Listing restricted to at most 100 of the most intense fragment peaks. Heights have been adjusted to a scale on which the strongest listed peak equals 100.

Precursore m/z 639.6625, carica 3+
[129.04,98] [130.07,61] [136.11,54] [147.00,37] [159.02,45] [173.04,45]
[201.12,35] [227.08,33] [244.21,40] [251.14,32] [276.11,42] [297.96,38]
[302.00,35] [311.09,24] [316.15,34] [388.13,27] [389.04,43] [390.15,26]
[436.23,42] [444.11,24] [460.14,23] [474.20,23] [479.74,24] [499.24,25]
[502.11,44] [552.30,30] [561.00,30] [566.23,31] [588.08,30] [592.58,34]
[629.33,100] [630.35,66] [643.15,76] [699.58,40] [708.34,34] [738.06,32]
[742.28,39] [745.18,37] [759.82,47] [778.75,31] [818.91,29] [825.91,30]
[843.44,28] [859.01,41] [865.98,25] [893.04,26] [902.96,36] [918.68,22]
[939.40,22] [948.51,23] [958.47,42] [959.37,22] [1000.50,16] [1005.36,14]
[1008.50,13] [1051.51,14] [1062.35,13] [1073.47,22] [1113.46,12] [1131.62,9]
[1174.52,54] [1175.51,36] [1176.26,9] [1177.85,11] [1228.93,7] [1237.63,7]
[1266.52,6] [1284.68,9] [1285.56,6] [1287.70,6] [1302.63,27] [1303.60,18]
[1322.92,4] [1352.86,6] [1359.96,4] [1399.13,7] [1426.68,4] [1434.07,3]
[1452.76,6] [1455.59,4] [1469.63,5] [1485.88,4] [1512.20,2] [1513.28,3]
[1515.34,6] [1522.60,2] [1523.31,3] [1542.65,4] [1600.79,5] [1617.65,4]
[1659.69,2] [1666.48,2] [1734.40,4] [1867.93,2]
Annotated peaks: 147.00 = y1 +K; 643.15 = y5; 742.28 = y6 +V; 436.23 = y7++ +E; 958.47 = y8 +S; 479.74 = y8++; 1073.47 = y9 +D; 1174.52 = y10 +T; 1302.63 = y11 +Q; 708.34 = y12++ +I; 859.01 = y14++ +DW; 201.12 = b2 +LS; 316.15 = b3 +D; 502.11 = b4 +W; 1600.79 = b14; 129.04 = y1-H2O; 173.04 = a2; 474.20 = a4; 588.08 = b10++ or y10++; 159.02 = imm W; 1175.51 = y10 isotope; 1303.60 = y11 isotope
What it could be: {"LSDWIQTDSEVPQTR(+14.02)K": "65%", "LSDWIQTDSE(+14.02)VPQTRK": "15%"}
Neutral mass: 1915.966 Da

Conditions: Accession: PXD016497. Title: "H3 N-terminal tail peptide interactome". Sample organism: Xenopus laevis. The sample: material: egg extract; extract: biotinylated H3.3 N-terminal tail peptide pull-down, streptavidin beads. Digested with trypsin. Note that the data were acquired on Orbitrap Fusion with HCD fragmentation. The fragment scans are low resolution (about ±0.5 m/z).